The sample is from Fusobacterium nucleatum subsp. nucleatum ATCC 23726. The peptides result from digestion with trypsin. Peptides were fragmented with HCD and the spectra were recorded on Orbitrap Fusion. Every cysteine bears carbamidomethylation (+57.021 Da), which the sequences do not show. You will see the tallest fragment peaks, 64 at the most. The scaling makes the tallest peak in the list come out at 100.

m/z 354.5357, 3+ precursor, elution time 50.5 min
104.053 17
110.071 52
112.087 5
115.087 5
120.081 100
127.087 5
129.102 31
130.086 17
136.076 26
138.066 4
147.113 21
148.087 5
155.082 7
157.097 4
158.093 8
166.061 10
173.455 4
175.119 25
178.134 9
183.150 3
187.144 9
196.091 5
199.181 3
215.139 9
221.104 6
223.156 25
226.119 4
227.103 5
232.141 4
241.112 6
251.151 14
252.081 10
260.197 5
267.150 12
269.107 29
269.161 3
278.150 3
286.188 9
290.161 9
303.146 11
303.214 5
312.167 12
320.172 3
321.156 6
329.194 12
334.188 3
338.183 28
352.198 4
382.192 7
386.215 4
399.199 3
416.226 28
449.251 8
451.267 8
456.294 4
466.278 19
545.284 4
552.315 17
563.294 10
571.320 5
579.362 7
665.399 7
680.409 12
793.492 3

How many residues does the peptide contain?
Its length is 8 residues.

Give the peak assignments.
147.113 y1 +K
303.214 y2 +R
466.278 y3 +Y
579.362 y4 +L
680.409 y5 +T
793.492 y6 +I
269.107 b2 +MH
382.192 b3 +I
129.102 y1-H2O
130.086 y1-NH3
286.188 y2-NH3
449.251 y3-NH3
241.112 a2
334.188 int. HIT-H2O
352.198 int. HIT
104.053 immonium M
110.071 immonium H
112.087 immonium R-NH3
136.076 immonium Y

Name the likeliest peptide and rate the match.
1) MHITLYRK | firm, 99%

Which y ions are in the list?
y1, y2, y3, y4, y5 and y6.